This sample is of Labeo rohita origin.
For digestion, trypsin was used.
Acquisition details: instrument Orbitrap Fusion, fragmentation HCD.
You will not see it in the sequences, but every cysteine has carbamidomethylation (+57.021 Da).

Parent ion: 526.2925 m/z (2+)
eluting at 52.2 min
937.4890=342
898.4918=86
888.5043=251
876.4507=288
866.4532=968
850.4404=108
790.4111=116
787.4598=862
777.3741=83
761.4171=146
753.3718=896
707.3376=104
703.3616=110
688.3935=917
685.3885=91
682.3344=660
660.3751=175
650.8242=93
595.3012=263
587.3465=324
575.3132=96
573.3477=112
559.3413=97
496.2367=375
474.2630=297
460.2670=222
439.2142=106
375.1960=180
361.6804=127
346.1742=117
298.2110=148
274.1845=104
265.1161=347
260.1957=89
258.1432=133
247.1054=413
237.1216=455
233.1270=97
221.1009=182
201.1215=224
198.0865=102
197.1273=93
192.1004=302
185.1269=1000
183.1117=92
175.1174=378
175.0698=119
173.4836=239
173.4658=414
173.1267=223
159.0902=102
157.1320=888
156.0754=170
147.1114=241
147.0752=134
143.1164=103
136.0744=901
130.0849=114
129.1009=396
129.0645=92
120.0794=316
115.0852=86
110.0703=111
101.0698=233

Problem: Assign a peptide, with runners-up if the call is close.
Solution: YTVTLVAER
Probability: 99%

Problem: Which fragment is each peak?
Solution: y1 at 175.1174; y3 at 375.1960; y4 at 474.2630; y5 at 587.3465; y6 at 688.3935; y7 at 787.4598; y8 at 888.5043; b2 at 265.1161; b2-H2O at 247.1054; b3-H2O at 346.1742; a2 at 237.1216; imm Y at 136.0744
Further peaks fit a co-eluting peptide: LALASVGYEK, charge 2, m/z 525.79; its peaks: y1 at 147.1114; b2 at 185.1269; b3 at 298.2110; y3 at 439.2142; y4 at 496.2367; y5 at 595.3012; y6 at 682.3344; y7 at 753.3718; y8 at 866.4532; y9 at 937.4890